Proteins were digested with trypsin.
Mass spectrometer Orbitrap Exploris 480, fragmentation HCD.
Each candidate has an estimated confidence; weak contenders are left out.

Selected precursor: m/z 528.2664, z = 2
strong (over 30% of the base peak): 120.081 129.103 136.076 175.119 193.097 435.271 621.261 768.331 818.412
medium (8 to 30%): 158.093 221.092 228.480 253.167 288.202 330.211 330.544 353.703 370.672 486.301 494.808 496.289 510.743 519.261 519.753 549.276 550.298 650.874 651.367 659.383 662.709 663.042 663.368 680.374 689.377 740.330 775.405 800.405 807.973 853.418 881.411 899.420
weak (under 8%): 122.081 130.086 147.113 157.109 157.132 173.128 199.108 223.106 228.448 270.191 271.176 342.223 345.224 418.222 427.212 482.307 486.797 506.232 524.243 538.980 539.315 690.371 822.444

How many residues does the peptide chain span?
It has 8 residues.

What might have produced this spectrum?
GYERDFLR
Estimated confidence: confident, 99%

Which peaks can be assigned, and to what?
ion	m/z
Imm-F	120.08
Imm-Y	136.08
y1-H2O	157.11
y1-NH3	158.09
y1	175.12
a2	193.10
b2	221.09
y2-H2O	270.19
y2-NH3	271.18
y2	288.20
y5++	353.70
y6++	418.22
y3	435.27
b4	506.23
parent-H2O++	519.26
parent-NH3++	519.75
y4	550.30
b5	621.26
y5-NH3	689.38
b6	768.33
y6-NH3	818.41
a7	853.42
b7	881.41